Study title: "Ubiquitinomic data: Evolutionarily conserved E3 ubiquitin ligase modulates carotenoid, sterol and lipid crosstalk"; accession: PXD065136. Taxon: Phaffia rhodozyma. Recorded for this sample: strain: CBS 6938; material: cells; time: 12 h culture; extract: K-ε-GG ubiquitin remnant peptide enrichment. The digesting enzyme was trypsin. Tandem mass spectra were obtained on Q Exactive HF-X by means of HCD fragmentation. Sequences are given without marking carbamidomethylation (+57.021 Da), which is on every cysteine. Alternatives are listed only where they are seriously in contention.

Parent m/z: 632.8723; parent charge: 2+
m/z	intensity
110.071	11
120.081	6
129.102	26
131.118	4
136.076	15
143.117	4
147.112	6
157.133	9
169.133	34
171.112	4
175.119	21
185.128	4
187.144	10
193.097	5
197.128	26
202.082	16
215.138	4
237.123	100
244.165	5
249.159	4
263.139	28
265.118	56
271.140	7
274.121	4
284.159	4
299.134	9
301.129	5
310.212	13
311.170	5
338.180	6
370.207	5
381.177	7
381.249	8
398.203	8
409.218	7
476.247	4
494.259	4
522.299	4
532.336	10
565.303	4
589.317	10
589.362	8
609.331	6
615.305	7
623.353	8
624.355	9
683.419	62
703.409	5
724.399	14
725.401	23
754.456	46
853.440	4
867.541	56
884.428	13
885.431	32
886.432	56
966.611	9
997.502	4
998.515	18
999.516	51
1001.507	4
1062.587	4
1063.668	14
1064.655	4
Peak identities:
ion	m/z
y1	175.12
y6	683.42
y7	754.46
y8	867.54
y9	966.61
y10	1063.67
y10 2+	532.34
b2	202.08
b3	299.13
b4	398.20
b4-NH3	381.18
b5-NH3	494.26
b6-NH3	565.30
a3	271.14
a4	370.21
precursor-NH3 2+	624.36
int. PVL	310.21
int. NPV	311.17
int. PVLA	381.25
Top candidate: SNPVLAPQIAVR
Conf.: 99%
Mods: none | Mass error: +0.1 ppm | Intensity explained: 32% | Bonds covered: 6 of 11 | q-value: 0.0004 | Source protein: Mechanosensitive ion channel protein (A0A0F7ST59) | Species: Phaffia rhodozyma | Order not shown by the fragments: S1-N2, P7-V11